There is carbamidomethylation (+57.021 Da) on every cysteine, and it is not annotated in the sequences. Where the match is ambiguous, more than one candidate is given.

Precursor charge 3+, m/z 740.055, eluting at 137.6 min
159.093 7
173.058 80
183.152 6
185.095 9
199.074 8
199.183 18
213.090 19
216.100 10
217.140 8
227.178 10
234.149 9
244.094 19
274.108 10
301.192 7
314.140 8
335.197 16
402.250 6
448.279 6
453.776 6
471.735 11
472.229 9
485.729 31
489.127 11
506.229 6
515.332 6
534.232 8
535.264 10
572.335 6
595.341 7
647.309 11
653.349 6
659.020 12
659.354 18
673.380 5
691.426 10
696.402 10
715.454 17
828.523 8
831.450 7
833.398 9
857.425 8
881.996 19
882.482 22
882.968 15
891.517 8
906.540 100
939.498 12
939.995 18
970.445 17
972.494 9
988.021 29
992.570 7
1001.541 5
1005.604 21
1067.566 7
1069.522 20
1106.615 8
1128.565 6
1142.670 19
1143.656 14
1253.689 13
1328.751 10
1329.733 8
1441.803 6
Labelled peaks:
y(3)-18^2+ 159.093
b(2) 173.058
PD-28 internal 185.095
PD internal 213.090
a(3) 216.100
y(2) 234.149
b(3) 244.094
DTG internal 274.108
PDT internal 314.140
y(3) 335.197
y(4) 448.279
y(8)^2+ 453.776
y(5) 595.341
PDTGYL internal 647.309
y(17)^3+ 659.020
y(17)^3+ M+1 659.354
y(6) 696.402
y(14)^2+ 831.450
y(15)^2+ 881.996
y(8) 906.540
y(16)^2+ 939.498
y(16)^2+ M+1 939.995
y(17)^2+ 988.021
y(9) 1005.604
y(10) 1142.670
y(11) 1328.751
y(12) 1441.803
Peptide candidates:
1) DGAPDTGYLWHVPLTFITSK (prob. 99%)
PTMs: none
Formula: C104H152N24O30
Share of listed intensity explained: 57%
From protein: Endoplasmic reticulum aminopeptidase 1 (ERAP1, Q9NZ08)
Location: 554-573
Observed mass: 2217.143 Da
Peptide ends: one end was not made by the enzyme
Residues whose order the peaks leave open: D1-G2, G7-Y8, P13-L14, S19-K20

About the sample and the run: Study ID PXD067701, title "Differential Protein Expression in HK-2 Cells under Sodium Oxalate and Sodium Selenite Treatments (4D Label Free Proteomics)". The analysed material came from Homo sapiens. The sample: strain: HK-2; material: cells; treatment: sodium oxalate. The digestion used trypsin. MS/MS on Q Exactive, fragmentation by HCD.